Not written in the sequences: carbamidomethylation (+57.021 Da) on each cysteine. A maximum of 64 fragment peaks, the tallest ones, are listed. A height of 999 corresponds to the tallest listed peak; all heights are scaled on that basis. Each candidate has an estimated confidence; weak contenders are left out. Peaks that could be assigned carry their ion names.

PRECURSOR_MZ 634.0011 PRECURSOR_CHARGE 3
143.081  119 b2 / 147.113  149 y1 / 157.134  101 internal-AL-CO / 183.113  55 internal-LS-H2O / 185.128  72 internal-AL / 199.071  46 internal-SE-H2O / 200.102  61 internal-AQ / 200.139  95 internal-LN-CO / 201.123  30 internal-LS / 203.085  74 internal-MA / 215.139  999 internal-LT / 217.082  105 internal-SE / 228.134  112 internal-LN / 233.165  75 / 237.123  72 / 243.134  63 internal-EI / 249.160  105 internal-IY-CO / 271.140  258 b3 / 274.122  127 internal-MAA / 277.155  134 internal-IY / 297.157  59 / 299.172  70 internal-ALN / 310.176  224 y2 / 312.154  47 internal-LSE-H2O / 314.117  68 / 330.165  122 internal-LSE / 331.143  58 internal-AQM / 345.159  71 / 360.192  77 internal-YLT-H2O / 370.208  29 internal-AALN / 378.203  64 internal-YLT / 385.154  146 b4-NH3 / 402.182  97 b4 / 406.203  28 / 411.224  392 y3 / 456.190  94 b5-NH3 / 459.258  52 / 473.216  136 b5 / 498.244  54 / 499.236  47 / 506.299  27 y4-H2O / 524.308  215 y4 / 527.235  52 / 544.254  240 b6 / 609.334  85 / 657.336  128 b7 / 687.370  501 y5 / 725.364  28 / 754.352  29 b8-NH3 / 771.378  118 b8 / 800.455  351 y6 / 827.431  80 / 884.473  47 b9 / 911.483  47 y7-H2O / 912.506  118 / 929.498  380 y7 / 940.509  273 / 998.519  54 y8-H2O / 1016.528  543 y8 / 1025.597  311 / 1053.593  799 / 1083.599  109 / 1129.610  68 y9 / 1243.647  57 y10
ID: AAQMAALNLSEIYLTYK
Confidence in the match: firm
Other possibilities: none
Modified residues: none | Monoisotopic mass: 1898.9812 Da | Share of listed intensity explained: 75% | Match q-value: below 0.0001 | Protein: Tetratricopeptide repeat-like domain-containing protein (B9G79_08960, A0A1Z3N895) | Organism: Bdellovibrio bacteriovorus | Order not fixed by the main ion series: none

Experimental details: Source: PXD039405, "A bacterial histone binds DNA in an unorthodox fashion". The sample: organism: Bdellovibrio bacteriovorus; material: cells; extract: whole cell extract; method: Q Exactive, HCD, 120 min gradient. Protease for the digest: trypsin. Fragmentation type: HCD.